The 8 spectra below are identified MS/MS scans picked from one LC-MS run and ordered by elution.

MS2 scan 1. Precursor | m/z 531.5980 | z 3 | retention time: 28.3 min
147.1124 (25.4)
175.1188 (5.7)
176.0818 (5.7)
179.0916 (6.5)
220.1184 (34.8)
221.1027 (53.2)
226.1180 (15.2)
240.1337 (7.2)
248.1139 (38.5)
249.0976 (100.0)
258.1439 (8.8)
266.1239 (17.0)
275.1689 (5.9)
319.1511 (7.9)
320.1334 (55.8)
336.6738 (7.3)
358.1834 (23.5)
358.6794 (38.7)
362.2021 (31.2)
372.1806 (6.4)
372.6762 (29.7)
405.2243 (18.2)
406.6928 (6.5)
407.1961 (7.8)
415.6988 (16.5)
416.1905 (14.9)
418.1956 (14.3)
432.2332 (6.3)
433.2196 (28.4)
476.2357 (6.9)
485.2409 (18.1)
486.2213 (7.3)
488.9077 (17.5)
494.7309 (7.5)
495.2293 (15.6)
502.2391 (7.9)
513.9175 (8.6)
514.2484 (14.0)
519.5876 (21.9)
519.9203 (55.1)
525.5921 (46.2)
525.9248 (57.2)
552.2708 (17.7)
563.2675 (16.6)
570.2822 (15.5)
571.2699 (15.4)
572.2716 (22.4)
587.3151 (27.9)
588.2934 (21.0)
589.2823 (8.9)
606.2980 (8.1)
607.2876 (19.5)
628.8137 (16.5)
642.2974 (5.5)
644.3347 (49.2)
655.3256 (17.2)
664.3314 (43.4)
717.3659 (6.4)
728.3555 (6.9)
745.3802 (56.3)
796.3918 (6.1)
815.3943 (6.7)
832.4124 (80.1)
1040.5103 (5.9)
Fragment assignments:
mz,ion
147.1124,y1
226.1180,int PQ
248.1139,b2-H2O
249.0976,b2-NH3
258.1439,y2-NH3
266.1239,b2
275.1689,y2
319.1511,b3-H2O
320.1334,b3-NH3
362.2021,y3
372.1806,b7-H2O^2
372.6762,b7-NH3^2
415.6988,b8-H2O^2
416.1905,b8-NH3^2
432.2332,b4-H2O
433.2196,b4-NH3
476.2357,y9-H2O^2
485.2409,y9^2
488.9077,y14^3
494.7309,b10-H2O^2
495.2293,b10-NH3^2
525.5921,p-H2O^3
525.9248,p-NH3^3
563.2675,y11-H2O^2
570.2822,y5-NH3
572.2716,y11^2
587.3151,y5
606.2980,b6-H2O
607.2876,b6-NH3
628.8137,y12^2
644.3347,y6
655.3256,y13-H2O^2
664.3314,y13^2
728.3555,y7-NH3
745.3802,y7
815.3943,y8-NH3
832.4124,y8
Candidates, best first:
* QHALSSHSTGPQSQK [99%]
Modified residues: none; Precursor error: +1.2 ppm; Neutral mass: 1591.772 Da

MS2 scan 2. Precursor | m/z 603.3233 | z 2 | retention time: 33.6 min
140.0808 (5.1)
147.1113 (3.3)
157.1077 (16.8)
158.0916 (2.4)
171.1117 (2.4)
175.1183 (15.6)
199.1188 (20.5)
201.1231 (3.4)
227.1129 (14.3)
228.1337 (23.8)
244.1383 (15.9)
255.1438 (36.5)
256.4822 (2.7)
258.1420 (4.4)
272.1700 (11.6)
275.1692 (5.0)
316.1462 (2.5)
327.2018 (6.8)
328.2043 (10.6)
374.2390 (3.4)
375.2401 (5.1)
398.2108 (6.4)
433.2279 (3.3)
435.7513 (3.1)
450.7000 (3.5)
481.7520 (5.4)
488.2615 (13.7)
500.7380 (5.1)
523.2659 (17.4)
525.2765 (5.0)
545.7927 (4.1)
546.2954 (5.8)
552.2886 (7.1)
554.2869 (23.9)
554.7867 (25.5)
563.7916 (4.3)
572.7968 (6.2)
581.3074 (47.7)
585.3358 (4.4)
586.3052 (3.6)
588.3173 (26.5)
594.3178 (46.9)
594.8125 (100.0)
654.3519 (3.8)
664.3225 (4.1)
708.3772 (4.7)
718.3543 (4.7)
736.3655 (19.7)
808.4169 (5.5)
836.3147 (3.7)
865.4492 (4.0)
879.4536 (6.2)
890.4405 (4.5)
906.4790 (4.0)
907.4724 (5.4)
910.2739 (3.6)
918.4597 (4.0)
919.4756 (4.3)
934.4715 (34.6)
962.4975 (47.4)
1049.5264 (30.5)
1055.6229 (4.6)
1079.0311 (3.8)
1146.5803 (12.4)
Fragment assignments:
mz,ion
157.1077,y1-H2O
158.0916,y1-NH3
175.1183,y1
227.1129,b2-NH3
244.1383,b2
255.1438,y2-NH3
272.1700,y2
398.2108,b4
433.2279,y9^2
481.7520,y10^2
525.2765,y11^2
552.2886,b6
594.3178,p-H2O^2
594.8125,p-NH3^2
654.3519,y6
708.3772,a8
718.3543,b8-H2O
736.3655,b8
808.4169,y8
865.4492,y9
934.4715,b10
962.4975,y10
1049.5264,y11
Candidates, best first:
* RSPGPGPSPTPR [99%]
Modified residues: none; Precursor error: +0.6 ppm; Protein: Calmodulin regulated spectrin-associated protein family, member 3 (Camsap3, A0A8I6AHT4); Position in protein: 795-806; Neutral mass: 1204.632 Da

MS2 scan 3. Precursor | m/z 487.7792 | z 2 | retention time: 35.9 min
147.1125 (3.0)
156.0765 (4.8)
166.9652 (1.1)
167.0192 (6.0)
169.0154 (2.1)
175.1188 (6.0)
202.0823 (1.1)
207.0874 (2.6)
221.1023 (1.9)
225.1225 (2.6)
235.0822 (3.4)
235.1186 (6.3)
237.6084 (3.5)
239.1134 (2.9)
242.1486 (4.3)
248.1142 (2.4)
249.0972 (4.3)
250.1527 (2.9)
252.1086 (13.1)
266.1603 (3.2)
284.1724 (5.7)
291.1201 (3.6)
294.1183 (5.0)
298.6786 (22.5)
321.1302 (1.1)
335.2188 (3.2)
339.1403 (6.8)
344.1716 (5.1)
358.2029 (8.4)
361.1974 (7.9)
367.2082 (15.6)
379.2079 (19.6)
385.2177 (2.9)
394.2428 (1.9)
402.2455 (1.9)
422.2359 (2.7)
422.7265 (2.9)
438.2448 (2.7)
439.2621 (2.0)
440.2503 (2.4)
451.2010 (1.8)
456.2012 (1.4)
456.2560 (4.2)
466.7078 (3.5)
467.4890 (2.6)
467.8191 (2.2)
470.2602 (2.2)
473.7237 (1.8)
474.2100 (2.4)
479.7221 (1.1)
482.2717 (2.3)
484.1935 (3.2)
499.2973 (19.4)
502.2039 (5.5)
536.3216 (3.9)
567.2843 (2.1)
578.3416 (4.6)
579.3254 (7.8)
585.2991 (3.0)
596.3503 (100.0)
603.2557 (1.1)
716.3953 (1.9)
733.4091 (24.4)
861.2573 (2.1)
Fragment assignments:
mz,ion
175.1188,y1
225.1225,b2-NH3
235.1186,int HP
242.1486,b2
250.1527,y5^2
298.6786,y6^2
361.1974,b3-H2O
367.2082,y7^2
379.2079,b3
385.2177,y4-NH3
402.2455,y4
422.2359,int PPAGV
422.7265,y8-NH3^2
482.2717,y5-NH3
499.2973,y5
579.3254,y6-NH3
596.3503,y6
733.4091,y7
Candidates, best first:
* LQHPPAGVR [99%]
Modified residues: none; Precursor error: -1.9 ppm; Neutral mass: 973.544 Da

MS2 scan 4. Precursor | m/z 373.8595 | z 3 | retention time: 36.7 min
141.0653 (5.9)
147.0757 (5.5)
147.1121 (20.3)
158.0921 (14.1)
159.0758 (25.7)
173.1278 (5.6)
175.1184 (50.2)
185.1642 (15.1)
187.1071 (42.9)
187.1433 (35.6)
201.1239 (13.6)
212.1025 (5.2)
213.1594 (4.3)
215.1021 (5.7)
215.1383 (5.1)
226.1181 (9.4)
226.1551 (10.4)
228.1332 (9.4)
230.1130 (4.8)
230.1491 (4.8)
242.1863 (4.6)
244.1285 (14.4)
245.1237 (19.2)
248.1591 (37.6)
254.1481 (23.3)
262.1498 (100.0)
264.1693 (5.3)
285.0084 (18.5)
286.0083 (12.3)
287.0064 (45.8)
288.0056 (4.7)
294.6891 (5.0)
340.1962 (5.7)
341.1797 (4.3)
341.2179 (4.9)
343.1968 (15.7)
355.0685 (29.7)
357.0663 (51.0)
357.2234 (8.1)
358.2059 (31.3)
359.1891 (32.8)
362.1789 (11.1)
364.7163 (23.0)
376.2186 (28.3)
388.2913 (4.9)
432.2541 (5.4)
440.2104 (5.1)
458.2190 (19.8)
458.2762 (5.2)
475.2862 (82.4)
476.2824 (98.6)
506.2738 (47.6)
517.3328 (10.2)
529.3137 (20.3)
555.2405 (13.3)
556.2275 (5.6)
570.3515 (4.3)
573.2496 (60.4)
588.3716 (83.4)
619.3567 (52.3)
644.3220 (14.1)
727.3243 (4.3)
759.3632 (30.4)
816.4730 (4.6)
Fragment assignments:
mz,ion
158.0921,y1-NH3
175.1184,y1
226.1181,b2-H2O
244.1285,b2
245.1237,y2-NH3
262.1498,y2
343.1968,b3
357.2234,y3-H2O
358.2059,y3-NH3
440.2104,b4-H2O
458.2190,b4
476.2824,y4
555.2405,b5-H2O
556.2275,b5-NH3
573.2496,b5
727.3243,b7-H2O
759.3632,y7-H2O
Candidates, best first:
* KDVDDATLSR [99%]
Modified residues: none; Precursor error: -0.1 ppm; Protein: Peripherin (Prph, P21807); Position in protein: 199-208; Neutral mass: 1118.557 Da

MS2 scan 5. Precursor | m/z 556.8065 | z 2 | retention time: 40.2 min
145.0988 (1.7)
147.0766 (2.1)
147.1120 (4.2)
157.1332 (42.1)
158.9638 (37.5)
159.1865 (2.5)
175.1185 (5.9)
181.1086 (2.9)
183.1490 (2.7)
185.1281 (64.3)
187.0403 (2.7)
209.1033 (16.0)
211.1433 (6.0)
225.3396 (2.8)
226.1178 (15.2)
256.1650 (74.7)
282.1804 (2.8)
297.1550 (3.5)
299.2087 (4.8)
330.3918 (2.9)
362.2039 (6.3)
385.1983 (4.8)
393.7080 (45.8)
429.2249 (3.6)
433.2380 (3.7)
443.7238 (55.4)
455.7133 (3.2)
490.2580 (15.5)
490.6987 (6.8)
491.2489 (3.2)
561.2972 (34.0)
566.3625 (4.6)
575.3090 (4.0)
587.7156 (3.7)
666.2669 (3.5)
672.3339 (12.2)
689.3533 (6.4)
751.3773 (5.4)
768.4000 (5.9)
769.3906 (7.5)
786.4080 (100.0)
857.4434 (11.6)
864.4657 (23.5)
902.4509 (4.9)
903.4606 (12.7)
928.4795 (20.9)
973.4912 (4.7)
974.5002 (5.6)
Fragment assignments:
mz,ion
147.1120,y1
157.1332,a2
185.1281,b2
226.1178,int PQ
256.1650,b3
297.1550,int APQ
362.2039,y3
385.1983,y8-NH3^2
393.7080,y8^2
429.2249,y9^2
433.2380,y4
490.2580,y5
561.2972,y6
672.3339,y7-NH3
689.3533,y7
768.4000,y8-H2O
786.4080,y8
857.4434,y9
928.4795,y10
Candidates, best first:
* ALAAPQAGANTK [99%]
Modified residues: none; Precursor error: -0.1 ppm; Protein: Zinc finger C2HC domain-containing protein 1A (Zc2hc1a, A0A8I6AU51); Position in protein: 289-300; Neutral mass: 1111.598 Da

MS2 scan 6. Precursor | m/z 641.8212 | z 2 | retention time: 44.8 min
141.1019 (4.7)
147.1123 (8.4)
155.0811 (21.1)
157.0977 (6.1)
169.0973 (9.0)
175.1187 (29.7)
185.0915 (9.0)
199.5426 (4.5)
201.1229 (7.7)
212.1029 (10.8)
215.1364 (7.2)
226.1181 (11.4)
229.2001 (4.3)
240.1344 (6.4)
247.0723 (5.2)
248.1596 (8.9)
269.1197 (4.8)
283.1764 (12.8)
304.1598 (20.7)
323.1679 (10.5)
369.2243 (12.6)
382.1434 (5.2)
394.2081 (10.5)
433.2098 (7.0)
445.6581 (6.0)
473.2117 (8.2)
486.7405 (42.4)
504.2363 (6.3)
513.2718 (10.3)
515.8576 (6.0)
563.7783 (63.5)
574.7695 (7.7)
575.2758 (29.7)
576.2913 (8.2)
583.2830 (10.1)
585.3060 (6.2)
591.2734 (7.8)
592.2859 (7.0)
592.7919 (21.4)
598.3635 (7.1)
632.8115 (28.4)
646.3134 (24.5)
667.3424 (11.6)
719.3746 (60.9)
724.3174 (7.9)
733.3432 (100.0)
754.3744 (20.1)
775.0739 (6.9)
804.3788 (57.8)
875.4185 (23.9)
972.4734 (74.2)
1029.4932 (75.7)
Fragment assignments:
mz,ion
141.1019,int PA-CO
155.0811,int GP
157.0977,b2
169.0973,int PA
175.1187,y1
212.1029,int GPG
226.1181,int GPA
240.1344,int PAA
304.1598,y2
323.1679,int PGPA
394.2081,int PGPAA
433.2098,y3
486.7405,y10^2
504.2363,y4
563.7783,y12^2
575.2758,y5
583.2830,y13-H2O^2
592.2859,y13^2
632.8115,p-H2O^2
646.3134,y6
733.3432,y7
804.3788,y8
875.4185,y9
972.4734,y10
1029.4932,y11
Candidates, best first:
* VGPGPAASAAAEER [99%]
Modified residues: none; Precursor error: -2.7 ppm; Protein: Cytoskeleton associated protein 2-like (Ckap2l, D3Z8Z9); Position in protein: 2-15; Neutral mass: 1281.628 Da

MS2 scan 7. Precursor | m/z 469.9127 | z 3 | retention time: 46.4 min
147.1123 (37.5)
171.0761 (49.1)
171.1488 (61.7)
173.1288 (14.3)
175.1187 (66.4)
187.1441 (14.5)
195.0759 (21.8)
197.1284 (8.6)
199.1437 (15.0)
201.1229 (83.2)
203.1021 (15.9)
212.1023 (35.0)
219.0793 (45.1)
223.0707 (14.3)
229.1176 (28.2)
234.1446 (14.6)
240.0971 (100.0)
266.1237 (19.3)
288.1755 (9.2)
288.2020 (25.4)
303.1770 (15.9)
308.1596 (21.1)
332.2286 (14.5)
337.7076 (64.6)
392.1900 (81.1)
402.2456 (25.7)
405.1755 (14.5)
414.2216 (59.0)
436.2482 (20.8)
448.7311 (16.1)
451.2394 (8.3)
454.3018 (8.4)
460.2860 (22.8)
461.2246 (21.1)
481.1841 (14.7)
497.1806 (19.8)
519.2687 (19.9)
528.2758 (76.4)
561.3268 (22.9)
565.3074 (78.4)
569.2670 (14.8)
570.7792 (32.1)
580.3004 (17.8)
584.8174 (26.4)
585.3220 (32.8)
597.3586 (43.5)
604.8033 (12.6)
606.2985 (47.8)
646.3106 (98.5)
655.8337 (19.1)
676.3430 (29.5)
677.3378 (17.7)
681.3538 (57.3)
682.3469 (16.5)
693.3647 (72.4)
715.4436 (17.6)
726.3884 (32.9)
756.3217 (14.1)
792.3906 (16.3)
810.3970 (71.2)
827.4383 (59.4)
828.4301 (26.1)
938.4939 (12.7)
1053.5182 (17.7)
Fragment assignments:
mz,ion
147.1123,y1
212.1023,a2
223.0707,b2-NH3
240.0971,b2
332.2286,y3
414.2216,y7^2
451.2394,int HQGK
460.2860,y4
519.2687,y9-H2O^2
528.2758,y9^2
584.8174,y10^2
585.3220,y10^2 M+1
682.3469,b6
726.3884,y6
827.4383,y7
Candidates, best first:
* (-17.03)-QQLDLTEHQGKK [99%]
Modified residues: cyclisation to pyroglutamate on the N-terminus; Precursor error: +0.6 ppm; Protein: Golgin A3 (Golga3, D3ZLD5); Position in protein: 1301-1312; Neutral mass: 1406.716 Da

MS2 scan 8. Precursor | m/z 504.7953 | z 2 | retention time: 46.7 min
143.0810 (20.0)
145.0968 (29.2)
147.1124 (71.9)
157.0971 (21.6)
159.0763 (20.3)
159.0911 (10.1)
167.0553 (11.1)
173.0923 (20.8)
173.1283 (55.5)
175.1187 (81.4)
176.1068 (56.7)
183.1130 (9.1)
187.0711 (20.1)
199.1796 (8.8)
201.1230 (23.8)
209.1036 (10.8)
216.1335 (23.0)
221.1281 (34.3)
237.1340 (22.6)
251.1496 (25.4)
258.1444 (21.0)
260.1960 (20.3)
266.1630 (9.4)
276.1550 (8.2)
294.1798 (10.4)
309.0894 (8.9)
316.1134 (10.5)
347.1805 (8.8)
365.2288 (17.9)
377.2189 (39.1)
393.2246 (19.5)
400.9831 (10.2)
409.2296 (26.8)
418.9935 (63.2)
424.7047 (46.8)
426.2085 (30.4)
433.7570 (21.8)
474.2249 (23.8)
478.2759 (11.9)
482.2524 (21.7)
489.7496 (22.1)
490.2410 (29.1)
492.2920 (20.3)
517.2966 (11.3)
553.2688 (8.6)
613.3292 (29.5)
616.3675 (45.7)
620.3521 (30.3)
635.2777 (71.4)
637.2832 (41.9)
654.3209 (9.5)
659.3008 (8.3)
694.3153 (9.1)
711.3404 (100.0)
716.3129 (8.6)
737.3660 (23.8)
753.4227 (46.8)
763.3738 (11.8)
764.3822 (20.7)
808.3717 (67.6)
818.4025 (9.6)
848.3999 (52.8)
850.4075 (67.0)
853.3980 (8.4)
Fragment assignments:
mz,ion
143.0810,b2
147.1124,y1
258.1444,y2-H2O
276.1550,y2
365.2288,a4
377.2189,y6^2
393.2246,b4
433.7570,y7^2
478.2759,int LHVQ
492.2920,b5
517.2966,y4
616.3675,y5
620.3521,b6
753.4227,y6
Candidates, best first:
* AALHVQLEK [99%]
Modified residues: none; Precursor error: -0.3 ppm; Protein: RB1-inducible coiled-coil protein 1 (Rb1cc1, D3ZHK4); Position in protein: 791-799; Neutral mass: 1007.576 Da

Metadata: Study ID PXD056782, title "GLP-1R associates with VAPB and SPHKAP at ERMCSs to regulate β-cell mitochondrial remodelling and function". This one is from Rattus norvegicus. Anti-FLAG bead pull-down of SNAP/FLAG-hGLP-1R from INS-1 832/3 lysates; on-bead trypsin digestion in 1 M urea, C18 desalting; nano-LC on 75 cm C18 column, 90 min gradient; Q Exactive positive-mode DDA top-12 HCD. Cleavage enzyme: trypsin. Spectra were acquired by HCD fragmentation; the instrument was Q Exactive.